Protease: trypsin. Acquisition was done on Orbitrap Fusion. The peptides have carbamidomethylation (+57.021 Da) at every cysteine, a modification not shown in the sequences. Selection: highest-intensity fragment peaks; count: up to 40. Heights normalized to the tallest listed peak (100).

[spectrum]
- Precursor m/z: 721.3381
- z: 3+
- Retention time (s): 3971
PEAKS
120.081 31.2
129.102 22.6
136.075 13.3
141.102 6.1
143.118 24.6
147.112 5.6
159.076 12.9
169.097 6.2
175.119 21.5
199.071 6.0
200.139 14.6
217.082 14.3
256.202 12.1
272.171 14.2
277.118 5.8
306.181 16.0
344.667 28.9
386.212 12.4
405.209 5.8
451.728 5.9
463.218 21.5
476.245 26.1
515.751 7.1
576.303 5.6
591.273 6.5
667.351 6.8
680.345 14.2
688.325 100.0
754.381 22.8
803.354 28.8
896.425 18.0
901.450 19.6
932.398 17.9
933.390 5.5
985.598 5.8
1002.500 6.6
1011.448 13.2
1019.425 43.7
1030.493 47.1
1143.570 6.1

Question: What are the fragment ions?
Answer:
* 175.119 = y1 +R
* 405.209 = y3 +TE
* 476.245 = y4 +A
* 591.273 = y5 +D
* 688.325 = y6 +P
* 344.667 = y6²⁺
* 803.354 = y7 +D
* 932.398 = y8 +E
* 1019.425 = y9 +S
* 667.351 = b7
* 754.381 = b8 +S
* 901.450 = b9 +F
* 1030.493 = b10 +E
* 515.751 = b10²⁺
* 1143.570 = b11 +L
* 1002.500 = a10
* 141.102 = internal PA-CO
* 159.076 = internal AS
* 169.097 = internal PA
* 199.071 = internal SE-H2O
* 217.082 = internal SE
* 277.118 = internal FE
* 120.081 = immonium F

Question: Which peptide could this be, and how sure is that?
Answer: VDRPAGASFELSEDPDATER
ID confidence: 0.99